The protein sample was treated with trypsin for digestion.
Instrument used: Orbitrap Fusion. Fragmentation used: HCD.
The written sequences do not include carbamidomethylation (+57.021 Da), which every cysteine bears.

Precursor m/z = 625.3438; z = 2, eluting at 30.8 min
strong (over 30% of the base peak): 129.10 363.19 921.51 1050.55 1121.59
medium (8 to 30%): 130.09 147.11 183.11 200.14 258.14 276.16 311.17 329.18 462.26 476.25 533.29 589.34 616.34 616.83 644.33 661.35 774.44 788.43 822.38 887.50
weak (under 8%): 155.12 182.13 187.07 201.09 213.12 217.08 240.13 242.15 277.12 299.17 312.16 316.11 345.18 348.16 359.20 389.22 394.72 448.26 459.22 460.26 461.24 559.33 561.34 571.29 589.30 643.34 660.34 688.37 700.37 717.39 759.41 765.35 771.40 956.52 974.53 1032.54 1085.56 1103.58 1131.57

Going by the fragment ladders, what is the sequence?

Charge 2+ and m/z 625.3438 put the neutral mass of the precursor at 1248.673 Da.

y ladder, starting at 19.018 for water plus a proton, read from the C-terminus:
y1 147.11: +128.09 = K
y2 276.16: +129.05 = E
y3 363.19: +87.03 = S
y4 462.26: +99.07 = V
y5 533.29: +71.03 = A
y6 661.35: +128.06 = Q
y7 774.44: +113.09 = L/I
y8 921.51: +147.07 = F
y9 1050.55: +129.04 = E
y10 1121.59: +71.04 = A
From: last y ion; to: whole peptide (MH+); difference: 128.09 = K

With a proton (1.007) as the starting point, the b ladder from the N-terminus reads:
b2 200.14: +199.13 = a mass that would fit A + K
b3 329.18: +129.04 = E
b4 476.25: +147.07 = F
b5 589.34: +113.09 = L/I
b6 717.39: +128.05 = Q
b7 788.43: +71.04 = A
b8 887.50: +99.07 = V
b9 974.53: +87.03 = S
b10 1103.58: +129.05 = E
Last b ion to whole peptide (MH+, less water): 128.09 = K

Peptide match KAEFIQAVSEK; calc. mass 1248.671 Da. Note that the steps do not separate L from I.

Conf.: confident
Matched peaks: y1-H2O (129.10); y1-NH3 (130.09); y1 (147.11); b2-H2O (182.13); b2-NH3 (183.11); b2 (200.14); internal AE (201.09); internal SE (217.08); internal IQ (242.15); y2-H2O (258.14); y2 (276.16); internal EF (277.12); internal QAV (299.17); b3-H2O (311.17); b3-NH3 (312.16); b3 (329.18); y3-H2O (345.18); internal AEF (348.16); b6++ (359.20); y3 (363.19); internal FIQ (389.22); b7++ (394.72); a4 (448.26); b4-NH3 (459.22); internal FIQA (460.26); internal AEFI (461.24); y4 (462.26); b4 (476.25); y5 (533.29); a5 (561.34); b5 (589.34); p-H2O++ (616.34); p-NH3++ (616.83); y6-H2O (643.34); y6-NH3 (644.33); y6 (661.35); b6-NH3 (700.37); b6 (717.39); b7-NH3 (771.40); y7 (774.44); b7 (788.43); b8 (887.50); y8 (921.51); b9-H2O (956.52); b9 (974.53); y9-H2O (1032.54); y9 (1050.55); b10-H2O (1085.56); b10 (1103.58); y10 (1121.59)